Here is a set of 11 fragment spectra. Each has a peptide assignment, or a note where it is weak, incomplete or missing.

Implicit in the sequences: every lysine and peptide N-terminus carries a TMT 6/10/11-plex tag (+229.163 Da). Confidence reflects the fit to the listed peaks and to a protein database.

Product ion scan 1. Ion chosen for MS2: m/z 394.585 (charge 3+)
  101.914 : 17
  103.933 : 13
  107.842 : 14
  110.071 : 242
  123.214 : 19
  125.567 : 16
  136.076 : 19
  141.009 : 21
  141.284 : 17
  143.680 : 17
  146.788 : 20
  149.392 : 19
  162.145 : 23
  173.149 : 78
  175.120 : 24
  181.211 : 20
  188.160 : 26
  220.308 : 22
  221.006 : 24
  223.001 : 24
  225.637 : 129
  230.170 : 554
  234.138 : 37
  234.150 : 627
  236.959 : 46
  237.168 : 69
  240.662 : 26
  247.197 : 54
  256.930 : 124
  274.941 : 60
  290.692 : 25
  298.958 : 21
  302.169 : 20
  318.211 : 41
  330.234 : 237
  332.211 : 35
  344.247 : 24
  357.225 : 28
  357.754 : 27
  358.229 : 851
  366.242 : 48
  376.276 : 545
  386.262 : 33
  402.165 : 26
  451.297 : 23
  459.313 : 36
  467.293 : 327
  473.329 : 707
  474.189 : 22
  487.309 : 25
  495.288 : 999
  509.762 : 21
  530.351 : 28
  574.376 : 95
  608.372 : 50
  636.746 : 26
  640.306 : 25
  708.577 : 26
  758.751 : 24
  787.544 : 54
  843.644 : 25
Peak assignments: no ion series assigned
Peptide: none found

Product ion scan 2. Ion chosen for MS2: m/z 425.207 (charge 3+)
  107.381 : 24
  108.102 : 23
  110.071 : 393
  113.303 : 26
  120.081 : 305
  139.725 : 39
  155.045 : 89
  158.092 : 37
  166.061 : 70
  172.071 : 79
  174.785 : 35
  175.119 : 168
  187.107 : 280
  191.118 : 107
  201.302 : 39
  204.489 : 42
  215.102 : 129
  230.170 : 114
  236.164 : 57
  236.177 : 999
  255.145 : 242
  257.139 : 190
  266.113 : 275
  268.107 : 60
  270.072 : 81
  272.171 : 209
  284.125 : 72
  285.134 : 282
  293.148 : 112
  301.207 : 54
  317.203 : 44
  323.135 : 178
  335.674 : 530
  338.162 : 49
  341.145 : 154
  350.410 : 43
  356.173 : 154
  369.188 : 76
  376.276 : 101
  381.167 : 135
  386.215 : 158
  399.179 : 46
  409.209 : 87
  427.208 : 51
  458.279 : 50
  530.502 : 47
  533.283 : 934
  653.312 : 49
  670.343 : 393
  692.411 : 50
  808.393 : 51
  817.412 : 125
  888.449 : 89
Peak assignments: no ion series assigned
Peptide: none found

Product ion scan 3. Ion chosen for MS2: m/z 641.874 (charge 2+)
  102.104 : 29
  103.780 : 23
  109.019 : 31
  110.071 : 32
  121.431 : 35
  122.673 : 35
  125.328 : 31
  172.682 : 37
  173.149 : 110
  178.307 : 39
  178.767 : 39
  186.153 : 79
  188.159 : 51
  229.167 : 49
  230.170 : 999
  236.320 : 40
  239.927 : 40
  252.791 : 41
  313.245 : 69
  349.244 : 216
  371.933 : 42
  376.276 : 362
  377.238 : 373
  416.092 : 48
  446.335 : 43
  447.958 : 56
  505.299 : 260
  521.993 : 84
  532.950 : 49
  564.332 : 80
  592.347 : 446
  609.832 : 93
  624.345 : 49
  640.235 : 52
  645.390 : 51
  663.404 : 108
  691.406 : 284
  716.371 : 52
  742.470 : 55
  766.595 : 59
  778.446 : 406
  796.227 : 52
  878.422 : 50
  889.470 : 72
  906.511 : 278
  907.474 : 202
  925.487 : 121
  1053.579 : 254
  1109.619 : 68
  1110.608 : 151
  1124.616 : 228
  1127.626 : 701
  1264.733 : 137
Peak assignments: no ion series assigned
Peptide: not identified

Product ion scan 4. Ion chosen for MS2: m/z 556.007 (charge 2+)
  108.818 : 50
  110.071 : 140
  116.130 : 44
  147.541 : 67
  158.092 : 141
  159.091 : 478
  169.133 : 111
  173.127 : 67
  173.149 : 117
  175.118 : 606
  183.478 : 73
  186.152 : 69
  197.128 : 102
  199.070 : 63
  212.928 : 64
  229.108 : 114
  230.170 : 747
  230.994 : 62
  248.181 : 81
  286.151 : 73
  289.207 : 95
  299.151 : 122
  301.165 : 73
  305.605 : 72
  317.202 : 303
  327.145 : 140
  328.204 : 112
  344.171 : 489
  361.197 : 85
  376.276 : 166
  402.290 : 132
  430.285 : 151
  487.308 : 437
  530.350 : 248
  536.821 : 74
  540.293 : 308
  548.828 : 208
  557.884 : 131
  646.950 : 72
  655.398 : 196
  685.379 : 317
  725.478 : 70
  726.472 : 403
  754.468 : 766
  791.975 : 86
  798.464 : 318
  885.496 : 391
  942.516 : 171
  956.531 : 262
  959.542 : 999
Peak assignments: no ion series assigned
Peptide: unassigned

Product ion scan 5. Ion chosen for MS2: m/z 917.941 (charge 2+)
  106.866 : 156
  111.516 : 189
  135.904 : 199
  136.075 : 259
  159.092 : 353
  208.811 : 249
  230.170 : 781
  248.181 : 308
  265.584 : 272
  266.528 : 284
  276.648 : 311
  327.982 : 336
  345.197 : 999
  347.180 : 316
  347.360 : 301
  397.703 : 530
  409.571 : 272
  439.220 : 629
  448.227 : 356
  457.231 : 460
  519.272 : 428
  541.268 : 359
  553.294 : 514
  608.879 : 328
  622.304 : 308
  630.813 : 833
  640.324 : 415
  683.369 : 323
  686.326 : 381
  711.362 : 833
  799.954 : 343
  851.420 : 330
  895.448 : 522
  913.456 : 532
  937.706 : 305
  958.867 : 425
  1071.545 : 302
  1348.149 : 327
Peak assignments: no ion series assigned
Peptide: no confident match

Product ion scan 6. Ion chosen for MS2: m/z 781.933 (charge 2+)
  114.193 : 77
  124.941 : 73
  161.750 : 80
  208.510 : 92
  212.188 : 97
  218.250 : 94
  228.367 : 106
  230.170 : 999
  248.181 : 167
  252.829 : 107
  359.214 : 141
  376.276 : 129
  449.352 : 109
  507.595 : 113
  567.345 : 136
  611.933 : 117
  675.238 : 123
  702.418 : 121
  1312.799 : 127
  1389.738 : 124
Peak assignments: no ion series assigned
Peptide: unassigned

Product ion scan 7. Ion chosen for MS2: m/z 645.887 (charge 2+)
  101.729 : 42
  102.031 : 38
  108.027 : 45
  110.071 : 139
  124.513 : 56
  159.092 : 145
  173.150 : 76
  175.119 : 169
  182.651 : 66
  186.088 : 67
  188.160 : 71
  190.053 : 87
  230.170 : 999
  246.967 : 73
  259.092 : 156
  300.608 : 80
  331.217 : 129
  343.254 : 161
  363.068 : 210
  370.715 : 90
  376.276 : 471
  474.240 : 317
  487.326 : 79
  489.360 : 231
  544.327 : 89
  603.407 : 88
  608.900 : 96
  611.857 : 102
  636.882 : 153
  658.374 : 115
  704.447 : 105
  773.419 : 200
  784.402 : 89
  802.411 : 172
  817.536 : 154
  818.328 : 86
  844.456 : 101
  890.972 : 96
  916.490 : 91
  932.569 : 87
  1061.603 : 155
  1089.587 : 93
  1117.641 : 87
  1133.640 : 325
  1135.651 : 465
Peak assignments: 376.276 (y1+ +K) | 489.360 (y2+ +I) | 603.407 (y3+ +N) | 704.447 (y4+ +T) | 817.536 (y5+ +L) | 932.569 (y6+ +D) | 474.240 (b2+ +ED) | 802.411 (b5+ +LTN) | 784.402 (b5-H2O+) | 331.217 (a1+) | 636.882 (prec-H2O++) | 230.170 (whole tag)
Peptide: EDLTNIK
Probability: 0.95
Modifications: only the fixed ones | Formula: C51[13C]8H101N11[15N]2O18 | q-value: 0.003

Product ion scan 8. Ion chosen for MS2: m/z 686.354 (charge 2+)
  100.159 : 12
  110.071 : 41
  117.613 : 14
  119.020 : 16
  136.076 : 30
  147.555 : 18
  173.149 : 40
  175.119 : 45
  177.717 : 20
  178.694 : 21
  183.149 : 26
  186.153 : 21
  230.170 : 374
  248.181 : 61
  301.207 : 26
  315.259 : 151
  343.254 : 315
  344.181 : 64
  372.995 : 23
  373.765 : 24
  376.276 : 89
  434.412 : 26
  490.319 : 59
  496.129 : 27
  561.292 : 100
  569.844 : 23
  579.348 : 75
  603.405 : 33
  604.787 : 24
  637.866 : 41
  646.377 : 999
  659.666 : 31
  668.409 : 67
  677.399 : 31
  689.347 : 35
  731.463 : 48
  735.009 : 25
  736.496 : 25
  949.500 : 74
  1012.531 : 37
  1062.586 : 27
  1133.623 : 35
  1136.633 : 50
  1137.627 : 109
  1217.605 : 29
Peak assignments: no ion series assigned
Peptide: no confident match

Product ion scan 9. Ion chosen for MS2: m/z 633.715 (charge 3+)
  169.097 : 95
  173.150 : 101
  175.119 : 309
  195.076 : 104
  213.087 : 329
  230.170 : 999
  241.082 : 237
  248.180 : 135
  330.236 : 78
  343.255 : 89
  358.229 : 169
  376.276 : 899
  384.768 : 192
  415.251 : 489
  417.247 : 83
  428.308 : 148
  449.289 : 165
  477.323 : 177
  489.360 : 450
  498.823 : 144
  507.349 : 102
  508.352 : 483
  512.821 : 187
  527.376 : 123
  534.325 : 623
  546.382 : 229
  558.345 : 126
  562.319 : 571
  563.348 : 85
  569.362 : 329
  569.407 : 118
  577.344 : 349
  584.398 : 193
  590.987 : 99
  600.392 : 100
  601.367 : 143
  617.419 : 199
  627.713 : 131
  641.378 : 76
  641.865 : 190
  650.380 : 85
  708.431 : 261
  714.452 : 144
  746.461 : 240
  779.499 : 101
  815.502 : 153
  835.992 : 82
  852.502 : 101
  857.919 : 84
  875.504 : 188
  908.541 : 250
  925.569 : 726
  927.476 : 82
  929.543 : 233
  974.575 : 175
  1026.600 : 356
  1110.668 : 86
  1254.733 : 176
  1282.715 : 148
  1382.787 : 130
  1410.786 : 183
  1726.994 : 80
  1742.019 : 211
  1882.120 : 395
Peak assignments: 376.276 (y1+ +K) | 489.360 (y2+ +L) | 617.419 (y3+ +Q) | 746.461 (y4+ +E) | 875.504 (y5+ +E) | 974.575 (y6+ +V) | 925.569 (b6+) | 512.821 (b7++ +V) | 577.344 (b8++ +E) | 1282.715 (b9+ +E) | 641.865 (b9++) | 1410.786 (b10+ +Q) | 600.392 (y3-NH3+) | 569.362 (b3-NH3+) | 779.499 (b5-NH3+) | 908.541 (b6-NH3+) | 1254.733 (a9+) | 1382.787 (a10+) | 627.713 (prec-H2O+++) | 230.170 (whole tag)
Peptide: SRLPLEVEEQLK
Probability: 0.95
Modifications: only the fixed ones | Formula: C79[13C]8H149N19[15N]2O25 | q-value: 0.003

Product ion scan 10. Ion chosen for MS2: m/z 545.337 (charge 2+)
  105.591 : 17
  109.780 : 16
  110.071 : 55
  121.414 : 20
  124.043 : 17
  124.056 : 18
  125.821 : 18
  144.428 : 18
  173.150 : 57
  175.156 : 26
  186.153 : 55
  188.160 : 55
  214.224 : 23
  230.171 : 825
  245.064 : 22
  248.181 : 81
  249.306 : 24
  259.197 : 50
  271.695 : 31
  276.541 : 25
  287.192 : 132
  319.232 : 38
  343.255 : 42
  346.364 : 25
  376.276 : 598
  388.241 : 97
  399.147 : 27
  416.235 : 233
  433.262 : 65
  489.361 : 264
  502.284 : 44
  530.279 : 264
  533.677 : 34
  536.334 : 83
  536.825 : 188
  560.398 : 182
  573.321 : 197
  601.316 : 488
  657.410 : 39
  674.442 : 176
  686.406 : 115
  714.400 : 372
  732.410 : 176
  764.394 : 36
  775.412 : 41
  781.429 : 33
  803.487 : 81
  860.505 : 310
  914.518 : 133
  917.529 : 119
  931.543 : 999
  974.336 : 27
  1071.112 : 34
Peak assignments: no ion series assigned
Peptide: none found

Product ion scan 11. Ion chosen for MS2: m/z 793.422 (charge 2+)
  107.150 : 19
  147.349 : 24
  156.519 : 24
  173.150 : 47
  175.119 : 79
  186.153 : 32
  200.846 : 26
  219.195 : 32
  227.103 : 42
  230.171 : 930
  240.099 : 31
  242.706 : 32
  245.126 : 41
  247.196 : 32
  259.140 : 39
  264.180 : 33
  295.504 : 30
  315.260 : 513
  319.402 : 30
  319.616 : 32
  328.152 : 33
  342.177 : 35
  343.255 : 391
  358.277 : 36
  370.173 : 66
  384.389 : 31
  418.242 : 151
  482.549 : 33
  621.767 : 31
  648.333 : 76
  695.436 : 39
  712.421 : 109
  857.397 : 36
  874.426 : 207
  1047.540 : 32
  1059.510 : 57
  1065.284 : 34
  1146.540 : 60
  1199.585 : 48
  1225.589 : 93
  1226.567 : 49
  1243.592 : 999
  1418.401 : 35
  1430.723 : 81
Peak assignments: 175.119 (y1+ +R) | 418.242 (y4+ +GVS) | 648.333 (y6+ +TE) | 874.426 (y8+ +PE) | 1059.510 (y10+ +GQ) | 1146.540 (y11+ +S) | 1243.592 (y12+ +P) | 343.255 (b1+ +I) | 712.421 (b5+) | 245.126 (y2-NH3+) | 857.397 (y8-NH3+) | 1225.589 (y12-H2O+) | 1226.567 (y12-NH3+) | 315.260 (a1+) | 227.103 (int PE) | 328.152 (int PET) | 370.173 (int PSGQ) | 230.171 (whole tag)
Peptide: IPSGQPETEGVSR
Probability: 0.99
Modifications: only the fixed ones | Formula: C64[13C]4H113N18[15N]O24 | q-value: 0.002

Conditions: The sample material stems from Canis lupus familiaris. Time-resolved APEX2 proximity proteomics of ZO-1 in MDCK-II cells after a calcium switch, to follow how tight junction composition changes during belt assembly. Samples are compared with the calcium-depleted state (time zero) using TMT10plex labelling. The digest was prepared with trypsin. The instrument used was Orbitrap Fusion Lumos.